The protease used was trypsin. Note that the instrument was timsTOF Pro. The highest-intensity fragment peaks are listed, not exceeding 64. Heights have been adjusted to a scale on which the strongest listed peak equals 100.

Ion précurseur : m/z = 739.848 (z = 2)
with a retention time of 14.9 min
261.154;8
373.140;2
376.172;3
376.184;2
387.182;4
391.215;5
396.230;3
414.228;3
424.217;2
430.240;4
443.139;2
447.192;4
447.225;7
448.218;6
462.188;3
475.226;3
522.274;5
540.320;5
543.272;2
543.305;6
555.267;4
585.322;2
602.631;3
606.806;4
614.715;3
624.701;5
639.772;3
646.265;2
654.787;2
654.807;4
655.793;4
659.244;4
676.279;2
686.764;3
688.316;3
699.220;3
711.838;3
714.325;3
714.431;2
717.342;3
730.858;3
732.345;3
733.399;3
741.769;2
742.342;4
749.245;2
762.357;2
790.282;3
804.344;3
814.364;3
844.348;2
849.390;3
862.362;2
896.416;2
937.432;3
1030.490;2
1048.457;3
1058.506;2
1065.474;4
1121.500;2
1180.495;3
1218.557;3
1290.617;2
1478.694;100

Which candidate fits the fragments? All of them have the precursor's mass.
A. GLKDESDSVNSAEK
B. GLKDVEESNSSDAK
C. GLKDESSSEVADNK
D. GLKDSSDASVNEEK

Candidate C, GLKDESSSEVADNK.

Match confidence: firm
Fragment matches: 261.15 = y2 +NK; 376.18 = y3 +D; 447.23 = y4 +A; 762.36 = y7 +SEV; 849.39 = y8 +S; 1065.47 = y10 +ES; 1180.50 = y11 +D; 654.81 = y12 2+ +K; 414.23 = b4; 543.27 = b5 +E; 717.34 = b7 +SS; 1218.56 = b12; 1048.46 = y10-NH3; 396.23 = b4-H2O; 730.86 = parent-H2O 2+; 1478.69 = parent